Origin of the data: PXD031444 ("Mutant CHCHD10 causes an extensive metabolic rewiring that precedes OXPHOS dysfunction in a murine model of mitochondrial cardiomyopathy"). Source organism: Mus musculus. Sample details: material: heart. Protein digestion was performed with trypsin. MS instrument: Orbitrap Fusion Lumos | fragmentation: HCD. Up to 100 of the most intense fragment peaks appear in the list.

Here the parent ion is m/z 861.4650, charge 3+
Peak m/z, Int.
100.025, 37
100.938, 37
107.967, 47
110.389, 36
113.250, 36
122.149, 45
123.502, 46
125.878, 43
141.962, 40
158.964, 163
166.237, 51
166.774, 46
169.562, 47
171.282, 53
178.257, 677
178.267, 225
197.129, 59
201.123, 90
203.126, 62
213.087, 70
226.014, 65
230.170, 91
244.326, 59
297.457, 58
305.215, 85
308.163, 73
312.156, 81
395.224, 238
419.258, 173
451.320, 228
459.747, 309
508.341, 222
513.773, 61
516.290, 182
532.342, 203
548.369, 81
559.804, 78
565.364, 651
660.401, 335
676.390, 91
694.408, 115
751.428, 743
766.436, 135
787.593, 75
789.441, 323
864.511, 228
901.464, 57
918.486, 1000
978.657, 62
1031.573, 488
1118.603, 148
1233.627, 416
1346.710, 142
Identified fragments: internal-IS 201.123 | tag ion 305.215 | b1 419.258 | y1 451.320 | y2 508.341 | b2 532.342 | y8-NH3²⁺ 559.804 | y3 565.364 | b3 660.401 | y4-H2O 676.390 | y4 694.408 | b4 789.441 | b5-NH3 901.464 | b5 918.486 | b6 1031.573 | b7 1118.603 | b8 1233.627 | b9 1346.710
First choice: [TMTpro]-NLQQ[Deamidated]EISDLTEQIAEGGK[TMTpro] (prob. 0.98)
PTMs: a TMTpro tag on the N-terminus, deamidation on Q4 and a TMTpro tag on K18 | Error: -0.0 ppm | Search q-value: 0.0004 | Measured neutral mass: 2581.373 Da